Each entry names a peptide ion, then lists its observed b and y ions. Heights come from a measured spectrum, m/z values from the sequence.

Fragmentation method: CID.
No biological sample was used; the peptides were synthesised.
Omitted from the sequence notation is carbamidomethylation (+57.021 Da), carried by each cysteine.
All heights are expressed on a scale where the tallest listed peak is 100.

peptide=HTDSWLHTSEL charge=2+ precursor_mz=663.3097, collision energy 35
239.114   26 = b2
261.145   11 = y2
293.645   7 = y5 2+
348.177   11 = y3
354.141   11 = b3
370.672   4 = b6 2+
439.201   22 = b7 2+
441.173   4 = b4
443.227   4 = y7 2+
449.224   15 = y4
486.743   4 = y8 2+
489.725   33 = b8 2+
533.241   89 = b9 2+
586.283   70 = y5
594.780   7 = y10 2+
597.762   100 = b10 2+
627.252   81 = b5
699.367   15 = y6
740.336   37 = b6
877.395   41 = b7
972.479   11 = y8
978.443   15 = b8
1065.475   11 = b9
1087.505   15 = y9
1188.553   19 = y10

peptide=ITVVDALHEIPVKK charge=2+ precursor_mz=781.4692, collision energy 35
275.208   6 = y2
314.207   2 = b3
374.276   1 = y3
413.276   2 = b4
425.245   2 = b8 2+
471.329   57 = y4
482.303   5 = y8 2+
517.821   4 = y9 2+
528.303   3 = b5
575.335   5 = y10 2+
584.413   15 = y5
594.835   9 = b11 2+
599.340   5 = b6
624.869   15 = y11 2+
644.369   3 = b12 2+
674.403   21 = y12 2+
708.417   3 = b13 2+
712.424   4 = b7
713.456   18 = y6
724.927   16 = y13 2+
849.483   12 = b8
850.515   35 = y7
963.599   14 = y8
978.525   27 = b9
1034.636   23 = y9
1091.609   100 = b10
1149.663   21 = y10
1188.662   6 = b11
1248.731   8 = y11
1287.731   24 = b12
1347.799   3 = y12
1415.826   10 = b13

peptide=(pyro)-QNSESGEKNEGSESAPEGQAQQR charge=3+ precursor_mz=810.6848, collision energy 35
303.178   3 = y2
431.236   4 = y3
442.157   2 = b4
457.228   31 = y8 2+
492.746   6 = y9 2+
502.273   7 = y4
529.189   2 = b5
536.263   3 = y10 2+
572.231   4 = b11 2+
600.784   2 = y11 2+
615.747   4 = b12 2+
630.332   3 = y5
644.300   1 = y12 2+
672.811   2 = y13 2+
680.268   9 = b13 2+
687.353   15 = y6
715.253   31 = b7
723.784   11 = b14 2+
737.332   5 = y14 2+
759.303   7 = b15 2+
794.353   2 = y15 2+
816.396   2 = y7
843.348   1 = b8
858.401   2 = y16 2+
872.351   3 = b17 2+
900.861   1 = b18 2+
913.449   100 = y8
951.433   2 = y18 2+
957.391   3 = b9
964.891   2 = b19 2+
984.486   5 = y9
994.949   2 = y19 2+
1000.409   8 = b20 2+
1064.438   4 = b21 2+
1071.518   3 = y10
1086.433   5 = b10
1128.468   5 = b22 2+
1143.455   4 = b11
1230.487   2 = b12
1359.530   2 = b13
1446.562   3 = b14
1473.656   1 = y14
1517.599   16 = b15

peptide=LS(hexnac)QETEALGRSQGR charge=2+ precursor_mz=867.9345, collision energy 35
360.199   13 = y3
422.741   46 = y8 2+
447.231   34 = y4
487.262   16 = y9 2+
537.786   76 = y10 2+
602.307   31 = y11 2+
603.332   14 = y5
644.823   7 = b10 2+
660.354   25 = y6
661.304   11 = b4
666.337   40 = y12 2+
688.339   35 = b11 2+
752.368   9 = b12 2+
762.352   2 = b5
773.438   16 = y7
780.879   4 = b13 2+
811.392   23 = y13 2+
844.475   100 = y8
973.517   8 = y9
1074.565   18 = y10
1075.515   17 = b8
1203.608   1 = y11
1288.638   10 = b10
1375.670   38 = b11
1503.729   3 = b12
1560.750   16 = b13

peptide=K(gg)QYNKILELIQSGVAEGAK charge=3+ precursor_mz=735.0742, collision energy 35
275.171   5 = y3
287.663   1 = y6 2+
359.690   1 = y8 2+
371.204   2 = b2
388.706   3 = b5 2+
404.214   6 = y4
423.719   3 = y9 2+
445.248   3 = b6 2+
475.251   18 = y5
480.261   3 = y10 2+
501.790   8 = b7 2+
534.267   4 = b3
536.803   3 = y11 2+
566.311   11 = b8 2+
574.320   13 = y6
601.325   7 = y12 2+
622.854   56 = b9 2+
631.341   49 = y7
648.310   4 = b4
657.867   11 = y13 2+
679.396   100 = b10 2+
714.409   9 = y14 2+
718.373   49 = y8
743.425   5 = b11 2+
776.405   5 = b5
778.456   11 = y15 2+
786.941   58 = b12 2+
815.452   17 = b13 2+
835.478   4 = y16 2+
846.432   65 = y9
864.986   28 = b14 2+
889.489   16 = b6
900.504   15 = b15 2+
917.009   2 = y17 2+
959.516   24 = y10
965.026   18 = b16 2+
981.039   5 = y18 2+
993.536   9 = b17 2+
1002.573   12 = b7
1029.055   29 = b18 2+
1072.600   5 = y11
1131.616   4 = b8
1201.642   3 = y12
1244.700   3 = b9
1314.726   1 = y13
1357.784   2 = b10

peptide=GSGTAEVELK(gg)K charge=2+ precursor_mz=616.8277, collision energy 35
202.082   1 = b3
303.130   11 = b4
374.167   8 = b5
389.251   41 = y2
430.248   2 = y6 2+
465.766   5 = y7 2+
502.335   58 = y3
503.210   24 = b6
516.290   23 = y8 2+
544.801   55 = y9 2+
588.317   27 = y10 2+
602.278   19 = b7
631.377   84 = y4
730.446   99 = y5
731.321   45 = b8
844.405   14 = b9
859.488   100 = y6
930.525   56 = y7
1031.573   3 = y8
1086.543   39 = b10
1088.595   6 = y9

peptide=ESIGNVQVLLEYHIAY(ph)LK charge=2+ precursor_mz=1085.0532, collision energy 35
330.166   3 = b3
387.187   2 = b4
503.227   40 = y3
574.264   43 = y4
600.299   10 = b6
615.302   4 = y9 2+
671.844   8 = y10 2+
687.348   29 = y5
721.378   10 = y11 2+
728.357   12 = b7
741.883   4 = b13 2+
785.407   13 = y12 2+
798.425   10 = b14 2+
824.407   55 = y6
827.426   7 = b8
833.944   8 = b15 2+
834.942   30 = y13 2+
891.963   18 = y14 2+
920.474   91 = y15 2+
940.510   13 = b9
955.458   26 = b16 2+
977.016   52 = y16 2+
987.470   83 = y7
1012.000   37 = b17 2+
1020.532   33 = y17 2+
1053.594   62 = b10
1116.513   48 = y8
1182.636   16 = b11
1229.597   100 = y9
1342.681   85 = y10
1345.700   4 = b12
1441.749   50 = y11
1482.759   8 = b13
1569.808   22 = y12
1595.843   24 = b14
1666.880   12 = b15
1668.876   18 = y13
1782.919   4 = y14
1839.940   2 = y15
1909.910   5 = b16

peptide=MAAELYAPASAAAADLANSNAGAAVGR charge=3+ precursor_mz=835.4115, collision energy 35
274.122   4 = b3
301.174   2 = y7 2+
331.209   25 = y3
358.196   1 = y8 2+
401.712   2 = y9 2+
402.246   36 = y4
403.165   19 = b4
473.283   10 = y5
494.252   6 = y11 2+
516.249   34 = b5
530.305   48 = y6
550.794   4 = y12 2+
601.342   35 = y7
608.307   6 = y13 2+
679.312   68 = b6
714.863   16 = y16 2+
715.385   46 = y8
750.349   100 = b7
793.898   11 = y18 2+
802.417   52 = y9
829.416   4 = y19 2+
847.402   5 = b8
877.943   37 = y20 2+
913.461   39 = y21 2+
916.460   51 = y10
918.439   16 = b9
987.497   89 = y11
994.993   43 = y22 2+
1005.471   5 = b10
1051.535   59 = y23 2+
1076.508   12 = b11
1100.581   6 = y12
1147.545   36 = b12
1151.575   11 = y25 2+
1215.608   12 = y13
1218.582   16 = b13
1286.645   2 = y14
1289.620   19 = b14
1357.682   2 = y15
1404.646   21 = b15
1428.719   1 = y16
1499.756   1 = y17
1517.730   5 = b16
1588.768   7 = b17
1702.811   1 = b18
1974.923   2 = b21

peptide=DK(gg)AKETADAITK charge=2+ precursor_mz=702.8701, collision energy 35
248.160   21 = y2
358.172   9 = b2
360.200   11 = y7 2+
361.245   12 = y3
394.201   3 = b6 2+
429.209   19 = b3
432.282   53 = y4
487.233   3 = b8 2+
488.769   1 = y9 2+
522.751   9 = b9 2+
524.288   3 = y10 2+
547.309   10 = y5
557.304   10 = b4
579.293   12 = b10 2+
618.346   10 = y6
629.817   21 = b11 2+
645.357   100 = y11 2+
686.347   20 = b5
719.393   20 = y7
787.394   7 = b6
848.436   31 = y8
858.432   10 = b7
973.458   48 = b8
976.531   27 = y9
1044.496   19 = b9
1047.568   34 = y10
1157.580   45 = b10
1258.627   14 = b11